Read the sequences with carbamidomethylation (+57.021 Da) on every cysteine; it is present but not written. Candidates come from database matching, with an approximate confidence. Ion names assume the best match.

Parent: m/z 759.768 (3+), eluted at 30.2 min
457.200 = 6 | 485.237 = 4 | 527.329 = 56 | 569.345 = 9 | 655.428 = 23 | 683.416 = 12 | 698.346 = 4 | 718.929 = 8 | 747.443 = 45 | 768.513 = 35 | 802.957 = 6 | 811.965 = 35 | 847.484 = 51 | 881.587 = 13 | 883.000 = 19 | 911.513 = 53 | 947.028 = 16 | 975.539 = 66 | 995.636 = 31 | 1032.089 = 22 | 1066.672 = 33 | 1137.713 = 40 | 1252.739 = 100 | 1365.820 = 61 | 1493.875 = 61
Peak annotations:
- y12, 1252.739
- y21^2, 975.539
- y15, 1493.875
- y13, 1365.820
- y5, 527.329
- y19^2, 911.513
- y17^2, 847.484
- y15^2, 747.443
- y11, 1137.713
- y7, 768.513
- y16^2, 811.965
- y10, 1066.672
- y9, 995.636
- y6, 655.428
- y22^2, 1032.089
- y18^2, 883.000
- y20^2, 947.028
- y8, 881.587
- y13^2, 683.416
- y14^2, 718.929
- y16-H2O^2, 802.957
Best candidate: TLIGAGAAEGAIDAANILKPALAR [0.99]
Elemental formula: C100H173N29O31
Explained intensity: 97%
Cleavages seen: 18 of 23
Specificity: one end was not made by the enzyme

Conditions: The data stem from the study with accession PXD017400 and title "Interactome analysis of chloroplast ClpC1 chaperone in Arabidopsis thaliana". Sample source (organism): Arabidopsis thaliana. Conditions of this sample: material: rosette leaf, StrepTactin affinity eluate. The peptides result from digestion with trypsin. Instrument = Q Exactive.